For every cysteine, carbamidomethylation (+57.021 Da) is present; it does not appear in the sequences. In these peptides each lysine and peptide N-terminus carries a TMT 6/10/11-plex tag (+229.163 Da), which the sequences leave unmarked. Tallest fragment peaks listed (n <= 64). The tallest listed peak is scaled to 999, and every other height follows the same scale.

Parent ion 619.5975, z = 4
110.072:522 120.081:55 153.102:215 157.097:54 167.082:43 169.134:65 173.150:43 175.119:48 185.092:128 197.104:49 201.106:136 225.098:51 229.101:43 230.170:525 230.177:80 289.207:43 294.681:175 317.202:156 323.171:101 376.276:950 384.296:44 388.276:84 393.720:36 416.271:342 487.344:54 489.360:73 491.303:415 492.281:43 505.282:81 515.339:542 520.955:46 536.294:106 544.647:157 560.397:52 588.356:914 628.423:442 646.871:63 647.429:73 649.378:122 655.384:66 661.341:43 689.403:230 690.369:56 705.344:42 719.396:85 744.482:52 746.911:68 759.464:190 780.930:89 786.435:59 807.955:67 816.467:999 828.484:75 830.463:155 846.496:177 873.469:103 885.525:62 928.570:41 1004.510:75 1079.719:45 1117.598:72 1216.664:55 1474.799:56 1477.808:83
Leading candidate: SVVLMSHLGRPD[Dehydrated]GVPMPDK 85%
PTMs: dehydration on D12 | Chemical formula: C104[13C]8H185N27[15N]2O29S2 | Error: +2.6 ppm | Explained intensity: 65% | Source protein: Phosphoglycerate kinase 1 (PGK1, P00558) | Residues: 57-75 | Taxon: Homo sapiens | Observed mass: 2474.361 Da | Residues the ladder does not order: G9-R10, P11-G13
Labelled peaks: 110.072 Imm-H, 157.097 int. GV, 197.104 int. SH-CO, 201.106 int. PM-CO, 225.098 int. SH, 229.101 int. PM, 230.170 intact tag, 289.207 a1+, 294.681 y3++, 317.202 b1+, 376.276 y1+, 388.276 a2+, 416.271 b2+, 487.344 a3+, 491.303 y2+, 492.281 b7++, 515.339 b3+, 520.955 b13+++, 588.356 y3+, 628.423 b4+, 646.871 b10-NH3++, 655.384 b10++, 690.369 y11++, 719.396 y4+, 746.911 y12++, 759.464 b5+, 780.930 b13++, 828.484 b6-H2O+, 830.463 b14++, 846.496 b6+, 1474.799 y12-H2O+

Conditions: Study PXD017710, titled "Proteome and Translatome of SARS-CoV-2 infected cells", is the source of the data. Origin (species): Homo sapiens. Experimental condition: run type: fraction series; material: cells; fraction: 7. The digestion used trypsin. The mass spectrometer used was Q Exactive HF, with HCD as the fragmentation method.